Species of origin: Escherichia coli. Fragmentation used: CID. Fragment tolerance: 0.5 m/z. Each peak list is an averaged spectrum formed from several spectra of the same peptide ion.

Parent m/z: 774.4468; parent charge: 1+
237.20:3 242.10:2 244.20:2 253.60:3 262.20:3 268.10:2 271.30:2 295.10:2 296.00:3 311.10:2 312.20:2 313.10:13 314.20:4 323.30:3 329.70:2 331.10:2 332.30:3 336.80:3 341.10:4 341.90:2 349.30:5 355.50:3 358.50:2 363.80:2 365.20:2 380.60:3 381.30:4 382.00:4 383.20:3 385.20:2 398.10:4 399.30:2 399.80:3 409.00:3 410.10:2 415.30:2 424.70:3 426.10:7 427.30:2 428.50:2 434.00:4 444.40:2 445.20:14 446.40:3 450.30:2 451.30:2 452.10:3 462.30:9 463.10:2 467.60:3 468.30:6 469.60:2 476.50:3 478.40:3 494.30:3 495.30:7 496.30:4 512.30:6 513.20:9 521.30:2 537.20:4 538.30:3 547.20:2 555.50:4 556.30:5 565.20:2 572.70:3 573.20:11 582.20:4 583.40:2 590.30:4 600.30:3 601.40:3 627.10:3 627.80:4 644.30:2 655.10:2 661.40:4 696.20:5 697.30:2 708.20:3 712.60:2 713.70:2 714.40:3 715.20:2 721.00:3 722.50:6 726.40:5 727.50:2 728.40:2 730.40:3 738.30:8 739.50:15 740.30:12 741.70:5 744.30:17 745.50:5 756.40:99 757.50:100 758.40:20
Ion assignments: 313.10: b3, 445.20: y4-NH3, 446.40: y4-NH3 M+1, 462.30: y4, 463.10: y4 M+1, 513.20: b5, 573.20: y5-NH3, 756.40: precursor-H2O, 757.50: precursor-NH3
Suggested sequence: LAQLSSR, probability 0.99
Modifications: none
Molecular formula: C32H59N11O11
Theoretical neutral mass: 773.4396 Da
Matched intensity: 44%
Species: Escherichia coli
Order not fixed by the main ion series: L1-Q3, L4-S5, S6-R7